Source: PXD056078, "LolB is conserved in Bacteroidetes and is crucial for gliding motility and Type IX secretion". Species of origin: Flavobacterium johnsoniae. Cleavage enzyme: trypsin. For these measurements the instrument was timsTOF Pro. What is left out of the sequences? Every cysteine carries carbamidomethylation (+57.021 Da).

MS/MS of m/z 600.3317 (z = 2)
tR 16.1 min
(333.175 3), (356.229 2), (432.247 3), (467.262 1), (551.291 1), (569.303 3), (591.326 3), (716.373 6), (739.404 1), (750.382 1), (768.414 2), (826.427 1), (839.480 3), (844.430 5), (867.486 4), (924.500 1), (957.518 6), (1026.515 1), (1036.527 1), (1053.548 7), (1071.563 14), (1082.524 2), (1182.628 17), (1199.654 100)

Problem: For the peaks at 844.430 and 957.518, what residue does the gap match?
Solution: The gap amounts to 113.088; the matching residue is leucine or isoleucine (L/I) at residue mass 113.084.

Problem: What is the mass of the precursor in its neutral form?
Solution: Multiplying (m/z − 1.00728) by 2 gives a neutral mass of 1198.649 Da.

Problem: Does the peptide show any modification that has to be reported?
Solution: The answer is no.

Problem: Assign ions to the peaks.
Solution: 333.175 [y3 +GEK]; 432.247 [y4 +V]; 569.303 [y5 +H]; 716.373 [y6 +F]; 844.430 [y7 +Q]; 957.518 [y8 +I]; 1071.563 [y9 +N]; 356.229 [b3 +KNI]; 768.414 [b6 +QFH]; 867.486 [b7 +V]; 924.500 [b8 +G]; 1053.548 [b9 +E]; 551.291 [y5-H2O]; 826.427 [y7-H2O]; 467.262 [b4-NH3]; 1036.527 [b9-NH3]; 591.326 [prec-H2O++]; 1199.654 [prec]

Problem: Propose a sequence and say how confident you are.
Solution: KNIQFHVGEK
Chance of being right: 99%

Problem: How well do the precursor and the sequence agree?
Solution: The theoretical value, m/z 600.3302, yields a relative error of +2.5 ppm.